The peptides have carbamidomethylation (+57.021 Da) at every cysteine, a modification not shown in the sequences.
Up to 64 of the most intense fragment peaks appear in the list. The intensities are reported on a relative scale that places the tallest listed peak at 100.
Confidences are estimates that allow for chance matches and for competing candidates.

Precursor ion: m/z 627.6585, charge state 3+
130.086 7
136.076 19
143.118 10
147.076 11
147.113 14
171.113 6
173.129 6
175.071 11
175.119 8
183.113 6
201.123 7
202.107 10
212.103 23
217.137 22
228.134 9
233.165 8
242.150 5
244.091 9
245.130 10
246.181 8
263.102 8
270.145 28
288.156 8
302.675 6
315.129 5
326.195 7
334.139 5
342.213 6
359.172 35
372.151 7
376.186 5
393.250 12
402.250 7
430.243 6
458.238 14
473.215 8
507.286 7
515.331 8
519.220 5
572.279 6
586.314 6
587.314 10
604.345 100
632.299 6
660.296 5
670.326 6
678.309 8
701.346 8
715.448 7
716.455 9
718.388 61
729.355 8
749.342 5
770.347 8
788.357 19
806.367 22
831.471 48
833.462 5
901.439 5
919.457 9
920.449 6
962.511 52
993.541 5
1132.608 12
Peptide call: SSIFDAGAGIMLNPNFVK (0.99)
Calculated monoisotopic mass: 1879.9502 Da
Error: +1.8 ppm
Share of listed intensity explained: 79%
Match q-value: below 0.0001
Source protein: Glyceraldehyde-3-phosphate dehydrogenase (GAP, D7FSU9)
Location: 335-352
Species: Ectocarpus siliculosus
Order not fixed by the main ion series: F4-G7, P14-N15
What each peak is: y1 147.113; y2 246.181; y3 393.250; y5 604.345; y5 2+ 302.675; y6 718.388; y7 831.471; y8 962.511; y10 1132.608; b2 175.071; b3 288.156; b7 678.309; b8 749.342; b9 806.367; b10 919.457; y1-NH3 130.086; y5-NH3 587.314; b3-H2O 270.145; b7-H2O 660.296; b9-H2O 788.357; b10-H2O 901.439; a2 147.076; int GI-CO 143.118; int GI 171.113; int SI-CO 173.129; int SI-H2O 183.113; int SI 201.123; int NP 212.103; int IM-CO 217.137; int LN 228.134; int AGI 242.150; int DAG 244.091; int IM 245.130; int FD 263.102; int DAGA 315.129; int FDA 334.139; int MLN 359.172; int IFD 376.186; int PNFV 458.238; int NPNF 473.215

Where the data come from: The analysed material came from Ectocarpus siliculosus. Conditions of this sample: strain: Ec32; material: histones from isolated nuclei; extract: acid-extracted histones, SDS-PAGE gel band, protease digest. The digest was prepared with trypsin. Acquisition details: instrument Q Exactive HF-X, fragmentation HCD.